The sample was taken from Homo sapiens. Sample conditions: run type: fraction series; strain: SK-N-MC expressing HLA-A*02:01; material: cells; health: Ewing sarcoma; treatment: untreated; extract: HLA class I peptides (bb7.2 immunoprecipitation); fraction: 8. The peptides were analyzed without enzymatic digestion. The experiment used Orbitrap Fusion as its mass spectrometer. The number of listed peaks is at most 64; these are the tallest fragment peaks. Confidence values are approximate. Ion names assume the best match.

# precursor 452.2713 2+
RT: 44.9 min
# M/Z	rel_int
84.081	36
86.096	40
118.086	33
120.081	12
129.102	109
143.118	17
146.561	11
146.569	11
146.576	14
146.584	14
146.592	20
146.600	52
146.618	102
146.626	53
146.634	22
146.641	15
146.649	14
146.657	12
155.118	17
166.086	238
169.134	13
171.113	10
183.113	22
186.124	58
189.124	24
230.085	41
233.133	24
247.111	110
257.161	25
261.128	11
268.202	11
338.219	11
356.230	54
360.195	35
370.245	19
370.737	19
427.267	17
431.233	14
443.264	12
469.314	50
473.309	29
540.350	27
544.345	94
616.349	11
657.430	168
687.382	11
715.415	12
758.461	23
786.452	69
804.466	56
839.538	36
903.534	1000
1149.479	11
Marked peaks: 118.09 [y1 +V], 189.12 [y2 +A], 473.31 [y5 +GKV], 544.35 [y6 +A], 657.43 [y7 +I], 804.47 [y8 +M(ox)], 247.11 [b2 +VM(ox)], 360.20 [b3 +I], 431.23 [b4 +A], 616.35 [b6 +GK], 715.42 [b7 +V], 786.45 [b8 +A], 171.11 [y2-H2O], 183.11 [b2-CH4SO], 758.46 [a8], 443.26 [parent-H2O^2], 903.53 [parent], 257.16 [internal AGK], 356.23 [internal AGKV], 370.25 [internal IAGK], 84.08 [Imm-K-NH3], 86.10 [Imm-L/I]
Matches:
  VM(ox)IAGKVAV (confidence 99%)
Modified residues: oxidation on M2; Calculated monoisotopic mass: 902.5259 Da; Precursor error: +2.3 ppm; Matched intensity: 64%; Cleavages seen: 7 of 8; From protein: Adenosylhomocysteinase (AHCY, P23526); Species: Homo sapiens; Neutral mass: 902.528 Da; Order taken from the database: G5-K6